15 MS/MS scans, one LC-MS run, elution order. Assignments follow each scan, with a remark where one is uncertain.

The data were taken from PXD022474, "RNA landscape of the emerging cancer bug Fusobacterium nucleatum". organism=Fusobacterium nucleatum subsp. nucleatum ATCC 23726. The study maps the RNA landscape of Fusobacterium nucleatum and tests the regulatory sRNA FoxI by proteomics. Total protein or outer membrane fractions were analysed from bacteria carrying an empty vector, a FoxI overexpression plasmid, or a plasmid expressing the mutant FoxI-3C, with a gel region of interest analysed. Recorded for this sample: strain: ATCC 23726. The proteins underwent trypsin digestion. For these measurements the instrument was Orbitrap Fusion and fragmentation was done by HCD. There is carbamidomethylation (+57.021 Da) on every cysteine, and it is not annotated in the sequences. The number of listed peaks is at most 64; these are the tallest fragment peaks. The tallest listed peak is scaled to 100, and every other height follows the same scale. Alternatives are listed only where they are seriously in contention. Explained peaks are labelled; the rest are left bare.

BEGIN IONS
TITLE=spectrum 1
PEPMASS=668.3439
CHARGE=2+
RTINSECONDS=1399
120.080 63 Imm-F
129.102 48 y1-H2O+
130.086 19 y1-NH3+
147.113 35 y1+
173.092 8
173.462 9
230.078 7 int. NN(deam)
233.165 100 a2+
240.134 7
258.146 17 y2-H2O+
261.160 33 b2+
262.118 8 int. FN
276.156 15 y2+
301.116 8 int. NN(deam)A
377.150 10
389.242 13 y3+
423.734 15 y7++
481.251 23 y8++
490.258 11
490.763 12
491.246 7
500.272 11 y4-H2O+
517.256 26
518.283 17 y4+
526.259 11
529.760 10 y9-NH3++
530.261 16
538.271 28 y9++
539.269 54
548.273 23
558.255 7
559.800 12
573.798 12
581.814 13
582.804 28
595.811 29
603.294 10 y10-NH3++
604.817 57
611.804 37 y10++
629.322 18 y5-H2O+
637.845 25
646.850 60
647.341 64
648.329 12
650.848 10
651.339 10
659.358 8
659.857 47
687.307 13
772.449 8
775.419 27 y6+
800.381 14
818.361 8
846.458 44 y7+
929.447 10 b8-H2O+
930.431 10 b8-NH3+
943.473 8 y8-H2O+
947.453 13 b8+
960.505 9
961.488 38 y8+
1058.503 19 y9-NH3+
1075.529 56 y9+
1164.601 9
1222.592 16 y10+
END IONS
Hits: {"IFNN(deam)AKEELEK": "95%", "IFN(deam)NAKEELEK": "5%"}
The peaks do not settle the modification site.

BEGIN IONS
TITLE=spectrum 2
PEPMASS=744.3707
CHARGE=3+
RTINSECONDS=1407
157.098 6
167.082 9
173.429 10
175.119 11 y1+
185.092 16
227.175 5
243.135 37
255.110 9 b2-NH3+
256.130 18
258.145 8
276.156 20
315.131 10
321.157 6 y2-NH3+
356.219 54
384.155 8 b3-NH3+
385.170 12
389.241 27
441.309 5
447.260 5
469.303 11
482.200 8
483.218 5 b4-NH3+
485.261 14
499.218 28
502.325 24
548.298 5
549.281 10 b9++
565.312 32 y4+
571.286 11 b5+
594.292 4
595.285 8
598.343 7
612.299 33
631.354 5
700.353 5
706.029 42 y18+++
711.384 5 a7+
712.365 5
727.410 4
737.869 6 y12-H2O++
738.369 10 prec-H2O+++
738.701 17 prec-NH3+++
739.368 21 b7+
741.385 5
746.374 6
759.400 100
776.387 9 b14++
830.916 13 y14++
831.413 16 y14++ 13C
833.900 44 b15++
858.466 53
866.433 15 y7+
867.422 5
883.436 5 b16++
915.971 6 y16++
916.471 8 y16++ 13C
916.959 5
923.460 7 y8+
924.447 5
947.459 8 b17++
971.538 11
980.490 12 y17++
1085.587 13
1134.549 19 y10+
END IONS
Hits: {"DREVAPAW(ox)RPNGSVDVQYR": "70%"}

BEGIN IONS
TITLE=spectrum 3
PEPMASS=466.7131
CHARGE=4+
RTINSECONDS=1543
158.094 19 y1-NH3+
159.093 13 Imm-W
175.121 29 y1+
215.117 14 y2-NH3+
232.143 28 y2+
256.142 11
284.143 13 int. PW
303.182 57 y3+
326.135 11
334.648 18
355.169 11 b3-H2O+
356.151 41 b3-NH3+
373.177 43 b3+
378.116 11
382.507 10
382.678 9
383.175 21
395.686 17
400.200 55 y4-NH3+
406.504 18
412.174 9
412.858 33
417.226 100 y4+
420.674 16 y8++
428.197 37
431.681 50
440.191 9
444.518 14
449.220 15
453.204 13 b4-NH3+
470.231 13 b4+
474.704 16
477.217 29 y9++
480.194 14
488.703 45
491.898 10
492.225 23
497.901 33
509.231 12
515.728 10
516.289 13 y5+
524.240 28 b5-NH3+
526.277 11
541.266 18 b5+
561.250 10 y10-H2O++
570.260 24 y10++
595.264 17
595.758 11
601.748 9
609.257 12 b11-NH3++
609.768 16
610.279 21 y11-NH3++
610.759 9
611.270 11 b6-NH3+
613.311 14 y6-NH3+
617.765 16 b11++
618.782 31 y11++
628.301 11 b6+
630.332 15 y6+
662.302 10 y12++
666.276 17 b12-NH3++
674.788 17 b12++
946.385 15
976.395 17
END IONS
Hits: {"KEDPASPWLGDNVNAGR plus a calcium ion in place of two protons (+37.947 Da), site not determined": "90%"}

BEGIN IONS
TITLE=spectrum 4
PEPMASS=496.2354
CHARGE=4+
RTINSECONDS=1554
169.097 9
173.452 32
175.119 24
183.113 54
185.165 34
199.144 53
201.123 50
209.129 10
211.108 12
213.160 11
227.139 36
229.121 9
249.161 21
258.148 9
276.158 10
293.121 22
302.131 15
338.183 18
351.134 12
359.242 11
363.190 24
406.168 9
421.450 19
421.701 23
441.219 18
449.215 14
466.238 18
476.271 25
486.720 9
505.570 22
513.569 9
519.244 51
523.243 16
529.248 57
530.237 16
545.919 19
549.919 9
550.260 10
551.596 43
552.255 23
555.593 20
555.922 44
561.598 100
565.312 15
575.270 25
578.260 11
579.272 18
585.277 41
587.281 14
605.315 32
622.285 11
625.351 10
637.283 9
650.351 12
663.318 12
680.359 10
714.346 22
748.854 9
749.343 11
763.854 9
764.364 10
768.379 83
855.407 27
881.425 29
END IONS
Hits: unknown

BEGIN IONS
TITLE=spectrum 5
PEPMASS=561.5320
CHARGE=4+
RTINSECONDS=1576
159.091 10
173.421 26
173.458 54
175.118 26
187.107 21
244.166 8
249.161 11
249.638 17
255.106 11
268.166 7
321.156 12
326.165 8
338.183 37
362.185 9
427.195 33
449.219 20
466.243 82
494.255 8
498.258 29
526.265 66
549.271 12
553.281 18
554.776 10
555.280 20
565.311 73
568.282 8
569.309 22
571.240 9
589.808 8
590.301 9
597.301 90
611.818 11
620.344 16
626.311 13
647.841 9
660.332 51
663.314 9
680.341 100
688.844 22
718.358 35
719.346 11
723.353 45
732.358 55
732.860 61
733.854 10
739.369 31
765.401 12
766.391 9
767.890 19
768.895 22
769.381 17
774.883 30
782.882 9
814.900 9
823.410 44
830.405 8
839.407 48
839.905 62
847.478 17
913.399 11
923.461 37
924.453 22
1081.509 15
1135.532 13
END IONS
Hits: not identified

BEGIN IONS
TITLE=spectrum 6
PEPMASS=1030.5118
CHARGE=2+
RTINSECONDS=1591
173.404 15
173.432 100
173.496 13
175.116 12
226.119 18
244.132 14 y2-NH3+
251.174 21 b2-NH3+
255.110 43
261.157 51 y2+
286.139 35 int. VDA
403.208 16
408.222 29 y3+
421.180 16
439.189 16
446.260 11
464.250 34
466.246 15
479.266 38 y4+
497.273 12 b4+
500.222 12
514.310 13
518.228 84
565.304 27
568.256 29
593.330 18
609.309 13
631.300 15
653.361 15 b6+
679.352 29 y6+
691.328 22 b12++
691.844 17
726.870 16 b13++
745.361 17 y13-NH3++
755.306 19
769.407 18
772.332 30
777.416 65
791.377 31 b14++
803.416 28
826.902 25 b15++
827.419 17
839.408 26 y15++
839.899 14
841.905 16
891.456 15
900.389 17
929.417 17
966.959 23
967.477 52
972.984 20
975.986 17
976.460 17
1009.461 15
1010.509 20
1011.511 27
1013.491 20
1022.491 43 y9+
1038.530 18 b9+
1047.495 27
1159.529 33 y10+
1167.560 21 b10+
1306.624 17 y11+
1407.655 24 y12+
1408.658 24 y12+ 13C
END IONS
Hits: {"(+26)-LKDNGVTFHEVDAEAFNK": "85%"}

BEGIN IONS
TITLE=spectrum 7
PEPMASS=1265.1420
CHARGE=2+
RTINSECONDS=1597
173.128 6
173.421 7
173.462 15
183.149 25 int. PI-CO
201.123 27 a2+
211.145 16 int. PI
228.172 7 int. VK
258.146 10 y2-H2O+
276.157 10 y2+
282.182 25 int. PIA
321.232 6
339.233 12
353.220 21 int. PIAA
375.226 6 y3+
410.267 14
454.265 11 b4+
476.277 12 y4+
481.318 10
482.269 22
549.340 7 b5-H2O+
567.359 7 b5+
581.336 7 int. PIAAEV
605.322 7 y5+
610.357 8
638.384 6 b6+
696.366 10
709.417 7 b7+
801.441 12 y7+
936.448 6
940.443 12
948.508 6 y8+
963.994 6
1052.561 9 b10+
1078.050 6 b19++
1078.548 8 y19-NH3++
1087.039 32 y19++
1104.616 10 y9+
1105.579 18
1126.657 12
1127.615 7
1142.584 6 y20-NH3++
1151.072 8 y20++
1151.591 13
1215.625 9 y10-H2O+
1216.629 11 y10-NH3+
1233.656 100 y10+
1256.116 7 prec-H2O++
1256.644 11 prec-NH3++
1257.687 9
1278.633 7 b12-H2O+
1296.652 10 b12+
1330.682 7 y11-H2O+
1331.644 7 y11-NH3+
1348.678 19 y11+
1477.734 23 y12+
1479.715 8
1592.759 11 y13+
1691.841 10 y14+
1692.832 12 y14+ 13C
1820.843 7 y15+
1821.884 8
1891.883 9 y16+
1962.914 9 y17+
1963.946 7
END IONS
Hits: {"EVKPIAAEVDEN(deam)ERFPVETVEK": "99%"}

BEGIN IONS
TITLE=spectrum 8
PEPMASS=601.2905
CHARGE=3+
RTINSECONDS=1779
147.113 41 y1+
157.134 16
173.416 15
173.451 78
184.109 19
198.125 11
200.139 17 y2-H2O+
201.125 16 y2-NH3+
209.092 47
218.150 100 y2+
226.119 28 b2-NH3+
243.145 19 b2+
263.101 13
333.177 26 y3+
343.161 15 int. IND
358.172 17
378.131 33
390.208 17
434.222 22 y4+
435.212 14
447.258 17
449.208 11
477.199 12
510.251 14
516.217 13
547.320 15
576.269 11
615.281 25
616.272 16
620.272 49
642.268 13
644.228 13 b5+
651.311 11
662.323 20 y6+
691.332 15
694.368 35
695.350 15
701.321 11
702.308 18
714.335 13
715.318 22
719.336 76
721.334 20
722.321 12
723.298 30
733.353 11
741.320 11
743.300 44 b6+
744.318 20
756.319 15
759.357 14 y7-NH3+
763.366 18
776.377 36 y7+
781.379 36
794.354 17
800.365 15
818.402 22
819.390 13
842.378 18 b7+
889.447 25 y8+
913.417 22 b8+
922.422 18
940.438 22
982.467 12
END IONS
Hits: {"NKDFDVVAINDLTDAK + an aluminium ion in place of three protons (+23.958 Da) (site open)": "90%"}

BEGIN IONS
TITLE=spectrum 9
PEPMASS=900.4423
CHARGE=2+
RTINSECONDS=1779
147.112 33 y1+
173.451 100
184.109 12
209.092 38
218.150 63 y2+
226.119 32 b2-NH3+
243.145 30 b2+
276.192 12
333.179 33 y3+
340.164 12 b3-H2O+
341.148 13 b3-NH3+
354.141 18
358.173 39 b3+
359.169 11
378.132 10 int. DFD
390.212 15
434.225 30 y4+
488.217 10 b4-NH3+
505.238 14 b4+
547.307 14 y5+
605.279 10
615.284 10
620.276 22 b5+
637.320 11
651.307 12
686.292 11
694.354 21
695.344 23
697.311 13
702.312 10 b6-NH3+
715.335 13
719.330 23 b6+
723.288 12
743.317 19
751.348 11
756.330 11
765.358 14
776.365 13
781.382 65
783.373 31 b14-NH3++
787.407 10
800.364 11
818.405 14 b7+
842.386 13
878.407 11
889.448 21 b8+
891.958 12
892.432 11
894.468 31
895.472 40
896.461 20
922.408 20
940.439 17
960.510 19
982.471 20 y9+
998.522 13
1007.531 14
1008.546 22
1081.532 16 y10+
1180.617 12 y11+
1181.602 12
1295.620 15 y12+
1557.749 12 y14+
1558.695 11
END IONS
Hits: {"NKDFDVVAINDLTDAK with a sodium ion in place of a proton (+21.982 Da) (unlocalised)": "90%"}

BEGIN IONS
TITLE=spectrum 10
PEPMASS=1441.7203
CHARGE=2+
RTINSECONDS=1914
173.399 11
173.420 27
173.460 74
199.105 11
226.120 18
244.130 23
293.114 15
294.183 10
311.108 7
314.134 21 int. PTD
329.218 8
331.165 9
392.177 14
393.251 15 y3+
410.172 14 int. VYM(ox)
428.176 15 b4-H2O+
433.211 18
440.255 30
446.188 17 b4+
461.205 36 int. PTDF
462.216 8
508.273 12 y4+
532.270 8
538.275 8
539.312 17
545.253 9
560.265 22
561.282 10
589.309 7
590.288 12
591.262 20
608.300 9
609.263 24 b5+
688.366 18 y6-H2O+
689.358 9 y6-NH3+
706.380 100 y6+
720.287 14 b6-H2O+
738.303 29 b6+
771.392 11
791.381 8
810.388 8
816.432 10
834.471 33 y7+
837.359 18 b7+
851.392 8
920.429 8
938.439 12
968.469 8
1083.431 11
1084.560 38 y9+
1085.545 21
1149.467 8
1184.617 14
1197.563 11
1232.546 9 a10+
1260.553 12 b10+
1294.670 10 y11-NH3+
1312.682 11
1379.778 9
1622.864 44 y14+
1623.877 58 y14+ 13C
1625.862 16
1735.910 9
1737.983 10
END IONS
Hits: {"DSN(deam)KYEVYM(ox)LPTLQVSYKPTDFVK": "85%"}

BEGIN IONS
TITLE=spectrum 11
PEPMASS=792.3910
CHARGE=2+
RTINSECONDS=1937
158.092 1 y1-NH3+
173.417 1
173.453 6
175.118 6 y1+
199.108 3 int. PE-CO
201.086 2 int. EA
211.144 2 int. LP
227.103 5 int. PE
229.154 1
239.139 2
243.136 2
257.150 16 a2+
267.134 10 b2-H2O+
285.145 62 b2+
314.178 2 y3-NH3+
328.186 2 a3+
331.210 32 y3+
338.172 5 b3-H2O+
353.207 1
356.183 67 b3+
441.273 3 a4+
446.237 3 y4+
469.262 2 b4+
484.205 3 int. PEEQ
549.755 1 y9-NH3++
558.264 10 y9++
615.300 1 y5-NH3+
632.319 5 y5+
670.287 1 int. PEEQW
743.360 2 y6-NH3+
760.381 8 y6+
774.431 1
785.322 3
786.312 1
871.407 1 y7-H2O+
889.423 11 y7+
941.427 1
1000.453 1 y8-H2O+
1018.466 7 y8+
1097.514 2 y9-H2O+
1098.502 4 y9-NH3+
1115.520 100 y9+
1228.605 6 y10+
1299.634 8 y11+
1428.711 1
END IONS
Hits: {"(ac)-LEALPEEQWDGVR": "80%"}

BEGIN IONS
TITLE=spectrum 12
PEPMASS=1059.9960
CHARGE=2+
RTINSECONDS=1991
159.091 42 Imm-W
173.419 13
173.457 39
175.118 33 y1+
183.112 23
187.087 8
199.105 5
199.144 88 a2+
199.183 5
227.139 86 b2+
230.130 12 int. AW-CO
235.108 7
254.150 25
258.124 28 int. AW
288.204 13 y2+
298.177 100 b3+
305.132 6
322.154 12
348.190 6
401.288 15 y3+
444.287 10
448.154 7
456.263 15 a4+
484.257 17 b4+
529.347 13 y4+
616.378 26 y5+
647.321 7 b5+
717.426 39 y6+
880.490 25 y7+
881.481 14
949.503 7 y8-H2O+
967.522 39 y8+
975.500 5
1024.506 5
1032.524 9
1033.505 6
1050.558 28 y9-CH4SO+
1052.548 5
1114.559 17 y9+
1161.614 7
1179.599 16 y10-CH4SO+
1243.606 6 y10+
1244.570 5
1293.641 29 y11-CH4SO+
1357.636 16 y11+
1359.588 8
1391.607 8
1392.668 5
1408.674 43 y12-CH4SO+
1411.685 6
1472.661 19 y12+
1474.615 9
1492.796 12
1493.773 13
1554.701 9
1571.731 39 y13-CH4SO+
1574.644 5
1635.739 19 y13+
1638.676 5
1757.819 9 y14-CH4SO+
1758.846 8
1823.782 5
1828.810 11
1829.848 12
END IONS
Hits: {"(+26)-TVAWYDNEM(ox)SYTSQLIR": "85%"}

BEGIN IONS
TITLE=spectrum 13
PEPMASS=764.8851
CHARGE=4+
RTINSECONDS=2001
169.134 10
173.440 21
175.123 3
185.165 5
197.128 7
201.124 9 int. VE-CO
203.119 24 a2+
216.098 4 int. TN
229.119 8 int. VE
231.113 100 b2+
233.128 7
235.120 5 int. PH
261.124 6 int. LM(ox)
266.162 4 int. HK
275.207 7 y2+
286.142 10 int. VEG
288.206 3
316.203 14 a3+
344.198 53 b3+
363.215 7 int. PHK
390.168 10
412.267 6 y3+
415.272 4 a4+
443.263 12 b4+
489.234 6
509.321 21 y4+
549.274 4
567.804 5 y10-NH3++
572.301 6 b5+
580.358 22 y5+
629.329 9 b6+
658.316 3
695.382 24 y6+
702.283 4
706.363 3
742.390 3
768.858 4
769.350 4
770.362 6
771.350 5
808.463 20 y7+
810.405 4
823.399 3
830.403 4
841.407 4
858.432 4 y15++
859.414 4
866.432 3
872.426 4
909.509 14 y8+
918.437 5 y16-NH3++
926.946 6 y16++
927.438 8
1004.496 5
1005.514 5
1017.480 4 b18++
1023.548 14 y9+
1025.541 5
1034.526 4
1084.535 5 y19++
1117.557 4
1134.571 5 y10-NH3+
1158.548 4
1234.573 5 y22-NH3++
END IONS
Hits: {"(+26)-FGIVEGLM(ox)TTIHAYTNDQNTLDAPHKK": "90%"}

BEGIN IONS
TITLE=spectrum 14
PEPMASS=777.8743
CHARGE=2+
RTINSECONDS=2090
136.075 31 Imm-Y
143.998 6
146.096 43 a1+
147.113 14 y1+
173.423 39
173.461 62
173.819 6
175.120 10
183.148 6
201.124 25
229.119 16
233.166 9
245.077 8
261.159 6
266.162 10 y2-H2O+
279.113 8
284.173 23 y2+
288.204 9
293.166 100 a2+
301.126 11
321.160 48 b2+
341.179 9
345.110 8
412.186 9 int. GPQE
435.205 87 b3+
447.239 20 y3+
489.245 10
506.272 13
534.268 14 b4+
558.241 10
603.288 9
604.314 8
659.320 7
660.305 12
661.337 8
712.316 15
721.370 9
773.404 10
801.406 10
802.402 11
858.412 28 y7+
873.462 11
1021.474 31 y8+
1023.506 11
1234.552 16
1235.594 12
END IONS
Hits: {"(+26)-FFNVYGPQEYHK": "85%"}

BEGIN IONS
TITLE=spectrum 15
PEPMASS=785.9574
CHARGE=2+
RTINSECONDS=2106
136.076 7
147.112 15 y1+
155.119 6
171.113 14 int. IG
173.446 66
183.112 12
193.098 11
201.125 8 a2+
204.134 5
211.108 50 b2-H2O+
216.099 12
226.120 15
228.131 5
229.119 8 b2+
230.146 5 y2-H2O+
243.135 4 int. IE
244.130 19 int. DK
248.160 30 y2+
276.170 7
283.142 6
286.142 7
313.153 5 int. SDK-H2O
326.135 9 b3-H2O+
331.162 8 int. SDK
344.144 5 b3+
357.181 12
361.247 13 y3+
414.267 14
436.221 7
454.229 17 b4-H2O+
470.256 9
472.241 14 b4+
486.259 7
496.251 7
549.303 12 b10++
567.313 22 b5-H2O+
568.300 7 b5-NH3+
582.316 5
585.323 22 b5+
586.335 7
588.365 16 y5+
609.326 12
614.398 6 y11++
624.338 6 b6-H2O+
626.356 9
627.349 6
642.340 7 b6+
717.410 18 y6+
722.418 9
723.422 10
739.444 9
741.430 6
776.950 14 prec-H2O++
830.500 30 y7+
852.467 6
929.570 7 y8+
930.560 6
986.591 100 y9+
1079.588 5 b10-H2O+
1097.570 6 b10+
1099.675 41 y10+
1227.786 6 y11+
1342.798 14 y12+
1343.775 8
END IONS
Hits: {"(ac)-VSDKIGVIENLLTK": "90%"}